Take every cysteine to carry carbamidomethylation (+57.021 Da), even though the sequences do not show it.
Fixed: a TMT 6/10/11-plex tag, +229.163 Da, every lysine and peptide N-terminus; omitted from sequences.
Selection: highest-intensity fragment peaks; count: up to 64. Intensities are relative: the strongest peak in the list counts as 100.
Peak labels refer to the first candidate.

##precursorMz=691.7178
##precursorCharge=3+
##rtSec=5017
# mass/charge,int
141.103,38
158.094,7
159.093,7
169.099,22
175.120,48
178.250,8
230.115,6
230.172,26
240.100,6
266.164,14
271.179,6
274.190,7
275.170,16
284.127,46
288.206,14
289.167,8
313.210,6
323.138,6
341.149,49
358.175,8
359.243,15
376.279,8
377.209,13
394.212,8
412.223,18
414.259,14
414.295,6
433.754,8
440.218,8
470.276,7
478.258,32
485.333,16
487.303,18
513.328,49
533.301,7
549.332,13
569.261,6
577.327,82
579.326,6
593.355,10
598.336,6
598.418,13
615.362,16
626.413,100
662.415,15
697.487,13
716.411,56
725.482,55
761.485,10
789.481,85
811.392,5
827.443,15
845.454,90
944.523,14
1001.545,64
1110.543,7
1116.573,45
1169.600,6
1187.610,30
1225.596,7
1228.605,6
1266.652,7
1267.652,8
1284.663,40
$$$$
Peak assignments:
- 141.103: int(PA-28)
- 158.094: y1-17
- 169.099: int(PA)
- 175.120: y1
- 230.115: int(TQ)
- 230.172: tag ion
- 271.179: y2-17
- 284.127: int(PAD)
- 288.206: y2
- 341.149: int(PADG)
- 358.175: int(TQQ)
- 359.243: y3
- 377.209: b1
- 414.259: b2-64
- 440.218: int(PADGV)
- 470.276: y4-17
- 478.258: b2
- 487.303: y4
- 513.328: b3-64
- 549.332: a3
- 569.261: int(PADGVE)
- 577.327: b3
- 598.336: y5-17
- 615.362: y5
- 626.413: b4-64
- 716.411: y6
- 725.482: b5-64
- 761.485: a5
- 789.481: b5
- 827.443: y7-18
- 845.454: y7
- 944.523: y8
- 1001.545: y9
- 1116.573: y10
- 1169.600: y11-18
- 1187.610: y11
- 1266.652: y12-18
- 1267.652: y12-18 iso1
- 1284.663: y12
Top candidate: M(+15.99)TVLVPADGVETQQAIR [0.99]
Mods: oxidation on M1
Molecular formula: C86[13C]4H154N23[15N]O29S
Precursor mass error: +8.5 ppm
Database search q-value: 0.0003
Protein match: Transketolase central region (Dhaf_4744, B8FYY7)
Location: 133-149
Residues whose order the peaks leave open: L4-V5

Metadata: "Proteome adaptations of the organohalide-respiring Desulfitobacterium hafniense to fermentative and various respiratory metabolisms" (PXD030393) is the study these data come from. Sampled organism(s): Desulfitobacterium hafniense DCB-2. Conditions of this sample: strain: DCB-2; material: cells; extract: OFF-Gel peptide fraction; fraction: 02. Proteins were proteolysed with trypsin. Acquisition: HCD on Orbitrap Fusion Lumos.